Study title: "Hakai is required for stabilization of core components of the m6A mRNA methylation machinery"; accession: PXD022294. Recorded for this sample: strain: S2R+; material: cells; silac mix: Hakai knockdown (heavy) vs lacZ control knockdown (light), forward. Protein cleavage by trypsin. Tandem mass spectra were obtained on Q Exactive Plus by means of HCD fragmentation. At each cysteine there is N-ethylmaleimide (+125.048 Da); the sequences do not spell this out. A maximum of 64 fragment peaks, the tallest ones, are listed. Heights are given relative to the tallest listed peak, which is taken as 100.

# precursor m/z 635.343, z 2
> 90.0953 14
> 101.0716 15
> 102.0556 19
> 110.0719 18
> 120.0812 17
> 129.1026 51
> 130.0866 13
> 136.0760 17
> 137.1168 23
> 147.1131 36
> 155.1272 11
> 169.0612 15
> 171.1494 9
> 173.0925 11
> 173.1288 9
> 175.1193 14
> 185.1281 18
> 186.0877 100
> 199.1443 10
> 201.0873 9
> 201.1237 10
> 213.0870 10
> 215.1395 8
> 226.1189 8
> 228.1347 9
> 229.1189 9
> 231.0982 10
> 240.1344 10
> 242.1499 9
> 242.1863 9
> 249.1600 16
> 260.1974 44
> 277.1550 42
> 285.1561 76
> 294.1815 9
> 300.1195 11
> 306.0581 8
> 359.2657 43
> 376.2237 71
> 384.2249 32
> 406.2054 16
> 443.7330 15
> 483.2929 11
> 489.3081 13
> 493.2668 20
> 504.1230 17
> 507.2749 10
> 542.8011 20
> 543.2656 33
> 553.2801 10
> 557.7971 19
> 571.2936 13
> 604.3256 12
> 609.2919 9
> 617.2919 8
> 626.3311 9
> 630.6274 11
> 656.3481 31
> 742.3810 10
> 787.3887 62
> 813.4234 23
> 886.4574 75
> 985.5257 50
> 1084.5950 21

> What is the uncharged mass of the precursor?
Applying (m/z − 1.00728) × 2 yields 1268.671 Da.

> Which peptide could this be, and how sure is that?
GQVVVMIHSGSR, 0.99

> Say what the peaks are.
b2 186.0877
b3 285.1561
y8 886.4574
y7 787.3887
y9 985.5257
y5 543.2656
b4 384.2249
y6 656.3481
y10 1084.5950
y9²⁺ 493.2668
y10²⁺ 542.8011
imm H 110.0719
y4 406.2054
imm Q 101.0716
b2-NH3 169.0612
y8²⁺ 443.7330
y1 175.1193
b5 483.2929
internal-VV 199.1443
internal-QV 228.1347
precursor-H2O²⁺ 626.3311
internal-VV-CO 171.1494

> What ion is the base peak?
Ion b2 is the peak at m/z 186.0877: the first 2 residues (GQ), charge 1+.